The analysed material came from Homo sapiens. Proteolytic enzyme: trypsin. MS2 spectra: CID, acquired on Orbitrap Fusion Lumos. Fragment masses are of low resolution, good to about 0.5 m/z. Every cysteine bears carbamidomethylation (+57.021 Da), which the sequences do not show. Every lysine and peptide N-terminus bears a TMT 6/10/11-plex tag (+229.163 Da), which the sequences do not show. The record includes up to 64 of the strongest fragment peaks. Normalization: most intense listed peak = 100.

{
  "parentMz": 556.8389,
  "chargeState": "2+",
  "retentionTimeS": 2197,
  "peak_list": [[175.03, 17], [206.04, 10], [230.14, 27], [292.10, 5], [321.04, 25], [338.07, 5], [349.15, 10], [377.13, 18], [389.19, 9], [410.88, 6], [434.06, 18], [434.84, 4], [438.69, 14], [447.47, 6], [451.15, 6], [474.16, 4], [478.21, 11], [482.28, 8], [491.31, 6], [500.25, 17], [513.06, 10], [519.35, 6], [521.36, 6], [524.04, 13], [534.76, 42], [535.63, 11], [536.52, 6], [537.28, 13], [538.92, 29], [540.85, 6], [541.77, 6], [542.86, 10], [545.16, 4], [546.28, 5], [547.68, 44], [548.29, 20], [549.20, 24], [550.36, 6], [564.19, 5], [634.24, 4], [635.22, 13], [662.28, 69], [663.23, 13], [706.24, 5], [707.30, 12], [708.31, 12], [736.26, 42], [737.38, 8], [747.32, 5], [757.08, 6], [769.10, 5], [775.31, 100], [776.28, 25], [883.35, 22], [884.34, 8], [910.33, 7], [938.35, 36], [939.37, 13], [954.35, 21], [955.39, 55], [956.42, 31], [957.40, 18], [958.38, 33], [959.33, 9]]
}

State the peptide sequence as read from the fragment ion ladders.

The 2+ precursor at m/z 556.8389 corresponds to a neutral mass of 1111.663 Da.

y series read C-terminus first; origin at water plus a proton (19.018):
y1 175.03: +156.01 = R
y2 338.07: +163.04 = Y
y3 451.15: +113.08 = L/I
y4 564.19: +113.04 = L/I
y5 635.22: +71.03 = A
y6 736.26: +101.04 = T
Taking the last y ion from MH+ leaves 376.41 = F with the terminal +229.16

Take a proton (1.007) as the start and read the b series from the N-terminus:
b1 377.13: +376.12 = F with the terminal +229.16
b2 478.21: +101.08 = T
b3 549.20: +70.99 = A
b4 662.28: +113.08 = L/I
b5 775.31: +113.03 = L/I
b6 938.35: +163.04 = Y
From: last b ion; to: whole peptide (MH+ - H2O); difference: 156.31 = R

The matched peptide is FTAILYR, calculated mass 1111.659 Da. These steps cannot tell L from I.

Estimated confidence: 0.99
Labelled peaks: 175.03 = y1+; 321.04 = y2-NH3+; 338.07 = y2+; 349.15 = a1+; 377.13 = b1+; 434.06 = y3-NH3+; 451.15 = y3+; 478.21 = b2+; 546.28 = y4-H2O+; 547.68 = precursor-H2O++; 549.20 = b3+; 550.36 = b3+ isotope; 564.19 = y4+; 634.24 = a4+; 635.22 = y5+; 662.28 = b4+; 663.23 = b4+ isotope; 736.26 = y6+; 737.38 = y6+ isotope; 747.32 = a5+; 775.31 = b5+; 776.28 = b5+ isotope; 938.35 = b6+; 939.37 = b6+ isotope